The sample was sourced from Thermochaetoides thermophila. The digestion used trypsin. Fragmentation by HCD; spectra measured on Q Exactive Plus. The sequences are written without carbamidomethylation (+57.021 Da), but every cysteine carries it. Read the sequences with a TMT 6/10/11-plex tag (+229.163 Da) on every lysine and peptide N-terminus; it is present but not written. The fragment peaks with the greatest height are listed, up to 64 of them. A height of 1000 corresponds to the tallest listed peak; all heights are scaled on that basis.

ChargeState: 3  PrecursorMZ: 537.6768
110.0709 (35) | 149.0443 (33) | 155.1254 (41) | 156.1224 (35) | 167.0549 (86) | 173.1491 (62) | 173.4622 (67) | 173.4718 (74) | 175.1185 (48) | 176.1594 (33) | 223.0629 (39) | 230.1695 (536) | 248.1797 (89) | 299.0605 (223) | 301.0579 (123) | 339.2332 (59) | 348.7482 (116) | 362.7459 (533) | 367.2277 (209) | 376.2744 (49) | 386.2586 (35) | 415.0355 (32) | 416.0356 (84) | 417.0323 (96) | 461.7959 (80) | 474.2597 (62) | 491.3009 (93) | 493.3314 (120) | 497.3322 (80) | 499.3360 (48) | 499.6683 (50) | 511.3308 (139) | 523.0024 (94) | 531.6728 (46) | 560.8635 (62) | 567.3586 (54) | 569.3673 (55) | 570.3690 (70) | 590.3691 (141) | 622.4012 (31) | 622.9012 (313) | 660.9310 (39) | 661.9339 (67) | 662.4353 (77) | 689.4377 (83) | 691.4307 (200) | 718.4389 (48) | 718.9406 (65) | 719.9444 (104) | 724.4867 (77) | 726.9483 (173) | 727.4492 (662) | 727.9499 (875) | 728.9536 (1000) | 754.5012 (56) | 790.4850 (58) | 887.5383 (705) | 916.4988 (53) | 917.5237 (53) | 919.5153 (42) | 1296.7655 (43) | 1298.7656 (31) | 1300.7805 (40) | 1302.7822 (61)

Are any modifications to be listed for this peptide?
The answer is no.

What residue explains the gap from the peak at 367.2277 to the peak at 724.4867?
The distance between the peaks is 357.2590, which fits the residue mass of lysine (K) with a TMT 6/10/11-plex tag, 357.2579.

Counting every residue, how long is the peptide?
Peptide length = 8 residues.

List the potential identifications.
{"HKPTVVKD": "99%"}

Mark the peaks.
[(110.0709, "imm H"), (230.1695, "whole tag"), (339.2332, "a1"), (362.7459, "b2++"), (367.2277, "b1"), (461.7959, "b4++"), (491.3009, "y2"), (511.3308, "b5++"), (531.6728, "prec-H2O+++"), (560.8635, "b6++"), (590.3691, "y3"), (622.9012, "y7++"), (689.4377, "y4"), (724.4867, "b2"), (754.5012, "int(PTVVK)"), (790.4850, "y5"), (887.5383, "y6")]